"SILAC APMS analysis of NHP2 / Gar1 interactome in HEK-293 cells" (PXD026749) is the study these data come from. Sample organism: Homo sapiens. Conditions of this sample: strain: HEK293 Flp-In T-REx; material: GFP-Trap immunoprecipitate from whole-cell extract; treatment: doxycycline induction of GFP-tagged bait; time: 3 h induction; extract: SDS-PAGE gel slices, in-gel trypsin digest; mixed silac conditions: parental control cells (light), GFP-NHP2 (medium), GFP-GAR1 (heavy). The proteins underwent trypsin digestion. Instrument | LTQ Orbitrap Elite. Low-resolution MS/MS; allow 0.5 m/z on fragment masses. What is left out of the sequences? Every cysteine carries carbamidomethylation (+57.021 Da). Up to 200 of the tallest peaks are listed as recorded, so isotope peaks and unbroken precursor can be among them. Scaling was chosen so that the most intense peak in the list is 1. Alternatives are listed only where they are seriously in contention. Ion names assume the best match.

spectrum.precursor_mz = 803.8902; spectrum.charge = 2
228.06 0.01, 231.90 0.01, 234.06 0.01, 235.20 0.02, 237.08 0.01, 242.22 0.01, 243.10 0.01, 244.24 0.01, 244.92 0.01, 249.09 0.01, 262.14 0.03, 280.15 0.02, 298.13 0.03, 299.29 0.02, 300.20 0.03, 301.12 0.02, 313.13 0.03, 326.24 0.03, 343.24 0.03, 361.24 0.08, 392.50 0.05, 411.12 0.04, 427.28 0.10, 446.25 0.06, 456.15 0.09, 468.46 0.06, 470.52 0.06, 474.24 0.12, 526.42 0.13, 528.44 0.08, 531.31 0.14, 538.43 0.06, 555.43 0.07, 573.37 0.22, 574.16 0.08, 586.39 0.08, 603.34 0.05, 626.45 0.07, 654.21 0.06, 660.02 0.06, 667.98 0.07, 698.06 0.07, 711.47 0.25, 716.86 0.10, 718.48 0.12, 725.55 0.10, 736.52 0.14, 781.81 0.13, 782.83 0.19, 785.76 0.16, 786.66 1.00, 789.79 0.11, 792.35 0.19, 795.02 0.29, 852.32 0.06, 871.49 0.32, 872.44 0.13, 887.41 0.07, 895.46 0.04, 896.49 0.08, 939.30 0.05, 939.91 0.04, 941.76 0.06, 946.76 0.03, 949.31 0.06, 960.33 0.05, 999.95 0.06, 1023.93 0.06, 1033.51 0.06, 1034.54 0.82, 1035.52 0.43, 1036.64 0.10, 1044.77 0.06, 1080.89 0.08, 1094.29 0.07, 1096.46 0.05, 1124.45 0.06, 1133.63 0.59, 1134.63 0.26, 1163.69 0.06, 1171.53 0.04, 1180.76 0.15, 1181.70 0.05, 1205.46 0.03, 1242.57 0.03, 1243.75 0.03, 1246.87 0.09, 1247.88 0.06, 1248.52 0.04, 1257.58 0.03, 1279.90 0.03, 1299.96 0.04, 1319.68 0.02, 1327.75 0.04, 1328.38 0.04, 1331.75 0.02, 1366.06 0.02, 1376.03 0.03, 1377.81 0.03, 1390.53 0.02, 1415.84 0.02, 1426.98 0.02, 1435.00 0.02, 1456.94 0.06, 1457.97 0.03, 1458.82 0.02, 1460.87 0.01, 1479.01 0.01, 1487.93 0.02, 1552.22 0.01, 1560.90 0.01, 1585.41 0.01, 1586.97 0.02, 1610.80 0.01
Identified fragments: y2-H2O at 262.14, b4-H2O at 343.24, b4 at 361.24, y3 at 427.28, a5 at 446.25, b5-H2O at 456.15, b5 at 474.24, y4 at 526.42, b6-H2O at 555.43, b6 at 573.37, y6 at 711.47, y12(2+) at 716.86, b7-H2O at 718.48, b7 at 736.52, precursor-H2O(2+) at 795.02, y7 at 871.49, y7 13C at 872.44, b8 at 896.49, y8 at 1034.54, y8 13C at 1035.52, y9 at 1133.63, y9 13C at 1134.63, b11 at 1180.76, b11 13C at 1181.70, y10 at 1246.87, y10 13C at 1247.88, b12 at 1327.75
Peptide: SSGEIVYCGQVFEK(+4.03), near certain
Chemical formula: C70H103[2H]4N17O24S | Calculated monoisotopic mass: 1605.7647 Da | Bonds covered: 9 of 13 | Protein match: Large ribosomal subunit protein eL20 (RPL18A, Q02543) | Residues: 57-70 | Species: Homo sapiens | Precursor neutral mass: 1605.766 Da | Order not fixed by the main ion series: G3-E4, G9-Q10, E13-K14